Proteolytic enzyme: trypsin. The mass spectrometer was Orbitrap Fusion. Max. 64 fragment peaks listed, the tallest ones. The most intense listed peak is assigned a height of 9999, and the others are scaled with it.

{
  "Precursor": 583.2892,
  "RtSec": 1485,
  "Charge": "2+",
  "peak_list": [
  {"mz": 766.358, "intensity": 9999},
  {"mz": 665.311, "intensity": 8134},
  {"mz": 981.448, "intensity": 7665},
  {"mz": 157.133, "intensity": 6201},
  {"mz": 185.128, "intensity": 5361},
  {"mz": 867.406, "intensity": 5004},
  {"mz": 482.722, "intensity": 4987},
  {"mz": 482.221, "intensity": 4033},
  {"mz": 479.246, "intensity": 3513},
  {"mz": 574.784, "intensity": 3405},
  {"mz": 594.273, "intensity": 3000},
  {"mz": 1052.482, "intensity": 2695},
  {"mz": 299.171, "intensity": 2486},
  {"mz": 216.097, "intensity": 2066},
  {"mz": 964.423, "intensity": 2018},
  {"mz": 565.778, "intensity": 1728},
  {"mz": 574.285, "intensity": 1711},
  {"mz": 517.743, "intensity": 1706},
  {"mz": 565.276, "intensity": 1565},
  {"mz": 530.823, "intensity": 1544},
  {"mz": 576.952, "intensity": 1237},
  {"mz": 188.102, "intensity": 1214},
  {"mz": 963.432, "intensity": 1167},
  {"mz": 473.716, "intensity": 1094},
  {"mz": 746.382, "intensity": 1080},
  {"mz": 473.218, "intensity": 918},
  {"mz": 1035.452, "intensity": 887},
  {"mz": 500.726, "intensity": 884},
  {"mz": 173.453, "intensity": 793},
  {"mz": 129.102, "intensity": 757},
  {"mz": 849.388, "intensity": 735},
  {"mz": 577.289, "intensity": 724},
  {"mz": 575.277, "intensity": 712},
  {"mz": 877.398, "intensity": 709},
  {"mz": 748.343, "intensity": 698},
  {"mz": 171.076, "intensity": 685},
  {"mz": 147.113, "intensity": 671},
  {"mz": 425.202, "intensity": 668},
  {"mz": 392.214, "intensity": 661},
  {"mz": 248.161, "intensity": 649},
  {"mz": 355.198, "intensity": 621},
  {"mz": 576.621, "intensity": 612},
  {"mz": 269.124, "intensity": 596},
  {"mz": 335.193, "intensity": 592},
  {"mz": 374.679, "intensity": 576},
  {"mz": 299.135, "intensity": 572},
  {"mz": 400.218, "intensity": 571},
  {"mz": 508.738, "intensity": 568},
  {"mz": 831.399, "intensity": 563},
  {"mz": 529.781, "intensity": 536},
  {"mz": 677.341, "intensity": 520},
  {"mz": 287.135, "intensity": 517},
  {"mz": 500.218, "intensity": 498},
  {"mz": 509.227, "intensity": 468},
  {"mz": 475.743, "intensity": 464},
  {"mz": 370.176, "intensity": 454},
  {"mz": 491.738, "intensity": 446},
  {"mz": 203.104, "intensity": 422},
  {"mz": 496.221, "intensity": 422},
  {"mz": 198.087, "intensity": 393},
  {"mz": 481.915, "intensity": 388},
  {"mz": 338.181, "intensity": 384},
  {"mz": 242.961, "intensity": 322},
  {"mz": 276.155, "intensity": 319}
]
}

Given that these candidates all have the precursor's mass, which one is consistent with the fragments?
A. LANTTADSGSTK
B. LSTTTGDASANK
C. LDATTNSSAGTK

A fits best. Counting the matched b and y ions gives 14 for A, 2 for B and 3 for C.

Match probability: 99%
Fragment ions: y1-18 at 129.102 | y1 at 147.113 | a2 at 157.133 | b2 at 185.128 | int NT-28 at 188.102 | int NT-18 at 198.087 | int TT at 203.104 | int NT at 216.097 | y2 at 248.161 | int ANT-18 at 269.124 | int ANT at 287.135 | b3 at 299.171 | y3 at 335.193 | y8-18^2 at 374.679 | y4 at 392.214 | b4 at 400.218 | y9-18^2 at 425.202 | y5 at 479.246 | y10-18^2 at 482.221 | y11-18^2 at 517.743 | precursor-18^2 at 574.285 | y6 at 594.273 | y7 at 665.311 | y8-18 at 748.343 | y8 at 766.358 | y9-18 at 849.388 | y9 at 867.406 | y10-18 at 963.432 | y10-17 at 964.423 | y10 at 981.448 | y11-17 at 1035.452 | y11 at 1052.482